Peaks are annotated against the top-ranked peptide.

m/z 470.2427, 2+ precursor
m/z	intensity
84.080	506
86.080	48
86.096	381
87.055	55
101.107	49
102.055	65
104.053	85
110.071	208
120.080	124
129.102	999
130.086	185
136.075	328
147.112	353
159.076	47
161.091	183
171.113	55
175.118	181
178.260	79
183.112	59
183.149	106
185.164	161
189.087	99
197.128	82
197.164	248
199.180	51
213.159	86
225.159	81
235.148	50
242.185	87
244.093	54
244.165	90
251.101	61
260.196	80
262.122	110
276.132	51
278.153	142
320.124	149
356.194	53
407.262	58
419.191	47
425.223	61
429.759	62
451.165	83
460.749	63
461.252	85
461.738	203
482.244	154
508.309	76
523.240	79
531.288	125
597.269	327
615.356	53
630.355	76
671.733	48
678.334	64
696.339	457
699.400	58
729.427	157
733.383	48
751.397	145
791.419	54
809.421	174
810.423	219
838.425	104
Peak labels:
m/z 147.112: y1 +K
m/z 260.196: y2 +L
m/z 407.262: y3 +F
m/z 508.309: y4 +T
m/z 751.397: y6 +NE
m/z 838.425: y7 +S
m/z 189.087: b2 +TS
m/z 129.102: y1-H2O
m/z 130.086: y1-NH3
m/z 242.185: y2-H2O
m/z 733.383: y6-H2O
m/z 161.091: a2
m/z 84.080: immonium K-NH3
m/z 86.096: immonium L/I
m/z 87.055: immonium N
m/z 101.107: immonium K
m/z 102.055: immonium E
m/z 120.080: immonium F
Peptide: TSNETFLK
Est. probability: 99%
Alternatives: -
Modifications: none
Formula: C41H66N10O15
Monoisotopic mass: 938.4709 Da
Precursor error: -0.1 ppm
Backbone bonds with an ion: 6 of 7

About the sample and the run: Experimental condition: organism: Saccharomyces cerevisiae. Digestion: trypsin. Fragmentation used: HCD.